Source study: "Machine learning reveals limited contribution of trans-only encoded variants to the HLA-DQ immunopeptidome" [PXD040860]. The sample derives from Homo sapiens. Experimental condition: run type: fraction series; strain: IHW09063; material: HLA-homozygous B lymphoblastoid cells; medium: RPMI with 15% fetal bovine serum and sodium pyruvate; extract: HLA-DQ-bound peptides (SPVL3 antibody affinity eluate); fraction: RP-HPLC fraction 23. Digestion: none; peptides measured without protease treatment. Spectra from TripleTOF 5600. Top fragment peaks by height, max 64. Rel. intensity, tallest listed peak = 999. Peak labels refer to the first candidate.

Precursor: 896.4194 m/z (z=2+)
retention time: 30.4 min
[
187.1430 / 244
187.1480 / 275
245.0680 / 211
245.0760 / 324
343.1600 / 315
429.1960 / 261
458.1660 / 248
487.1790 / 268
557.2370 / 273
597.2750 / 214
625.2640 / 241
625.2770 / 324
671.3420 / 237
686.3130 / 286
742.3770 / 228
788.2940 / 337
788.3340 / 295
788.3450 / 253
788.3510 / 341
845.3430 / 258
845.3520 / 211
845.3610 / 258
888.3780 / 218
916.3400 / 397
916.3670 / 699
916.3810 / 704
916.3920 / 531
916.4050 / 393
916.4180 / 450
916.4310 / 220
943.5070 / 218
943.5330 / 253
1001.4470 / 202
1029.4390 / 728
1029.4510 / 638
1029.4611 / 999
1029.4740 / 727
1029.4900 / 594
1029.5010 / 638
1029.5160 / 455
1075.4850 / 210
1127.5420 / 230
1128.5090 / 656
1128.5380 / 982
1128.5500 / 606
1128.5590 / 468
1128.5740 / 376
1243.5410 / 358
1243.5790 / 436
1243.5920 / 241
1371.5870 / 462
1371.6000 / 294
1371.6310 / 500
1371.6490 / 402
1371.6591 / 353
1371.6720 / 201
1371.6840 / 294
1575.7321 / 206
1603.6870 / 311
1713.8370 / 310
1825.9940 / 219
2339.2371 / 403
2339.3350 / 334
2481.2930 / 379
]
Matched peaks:
- b_2 +DE, 245.0760
- b_6, 625.2640
- b_7 +Y, 788.3340
- b_8 +G, 845.3430
- b_9 +A, 916.3810
- b_10 +I, 1029.4611
- b_11 +V, 1128.5380
- b_12 +D, 1243.5410
- b_13 +Q, 1371.6310
- b_13 2+, 686.3130
- b_15 +MT, 1603.6870
- a_9, 888.3780
- a_15, 1575.7321
- int(VDQ), 343.1600
Putative peptide: DEAATHYGAIVDQMTLG
Certainty: 0.99
Modified residues: none
Molecular formula: C76H118N20O28S
Error: +5.4 ppm
Share of listed intensity explained: 25%
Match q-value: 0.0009
Measured neutral mass: 1790.824 Da